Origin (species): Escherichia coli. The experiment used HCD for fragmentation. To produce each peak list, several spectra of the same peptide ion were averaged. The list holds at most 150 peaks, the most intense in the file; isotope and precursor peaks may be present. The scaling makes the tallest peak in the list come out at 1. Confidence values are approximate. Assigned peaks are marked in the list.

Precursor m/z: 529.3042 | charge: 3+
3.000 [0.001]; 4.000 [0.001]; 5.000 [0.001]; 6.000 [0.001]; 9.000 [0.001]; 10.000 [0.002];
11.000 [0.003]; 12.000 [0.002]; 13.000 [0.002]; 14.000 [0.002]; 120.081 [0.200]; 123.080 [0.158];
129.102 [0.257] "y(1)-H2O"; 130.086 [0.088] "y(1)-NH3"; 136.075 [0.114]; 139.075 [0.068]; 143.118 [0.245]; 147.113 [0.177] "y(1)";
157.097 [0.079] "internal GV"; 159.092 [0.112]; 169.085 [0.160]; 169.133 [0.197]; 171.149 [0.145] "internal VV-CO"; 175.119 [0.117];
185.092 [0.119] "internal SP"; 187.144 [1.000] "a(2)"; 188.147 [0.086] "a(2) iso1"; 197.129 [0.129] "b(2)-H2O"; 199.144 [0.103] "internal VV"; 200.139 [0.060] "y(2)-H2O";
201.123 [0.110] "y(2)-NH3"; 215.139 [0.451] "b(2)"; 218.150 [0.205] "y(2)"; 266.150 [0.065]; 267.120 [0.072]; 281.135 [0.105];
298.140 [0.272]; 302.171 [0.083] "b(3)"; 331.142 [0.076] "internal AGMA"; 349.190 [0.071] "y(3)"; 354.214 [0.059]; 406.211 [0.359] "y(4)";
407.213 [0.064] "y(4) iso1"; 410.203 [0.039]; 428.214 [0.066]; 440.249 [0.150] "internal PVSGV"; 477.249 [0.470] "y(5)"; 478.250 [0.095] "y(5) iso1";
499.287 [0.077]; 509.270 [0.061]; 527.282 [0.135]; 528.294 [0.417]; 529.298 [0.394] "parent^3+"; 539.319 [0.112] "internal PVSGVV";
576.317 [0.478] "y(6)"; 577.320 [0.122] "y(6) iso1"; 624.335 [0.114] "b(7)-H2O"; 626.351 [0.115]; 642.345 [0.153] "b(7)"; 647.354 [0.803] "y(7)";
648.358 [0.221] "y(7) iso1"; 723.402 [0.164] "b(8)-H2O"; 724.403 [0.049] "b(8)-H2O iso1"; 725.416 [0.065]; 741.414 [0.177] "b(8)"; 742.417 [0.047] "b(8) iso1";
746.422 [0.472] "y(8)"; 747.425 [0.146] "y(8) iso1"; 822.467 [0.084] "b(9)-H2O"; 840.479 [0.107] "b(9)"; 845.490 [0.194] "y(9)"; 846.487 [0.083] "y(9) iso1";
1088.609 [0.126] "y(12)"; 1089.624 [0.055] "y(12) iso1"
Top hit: TLSPVSGVVVAVAGMAK
Reliability: high, 99%
PTMs: none; Protein: Anaerobic C4-dicarboxylate transporter DcuC (dcuC, P0ABP3)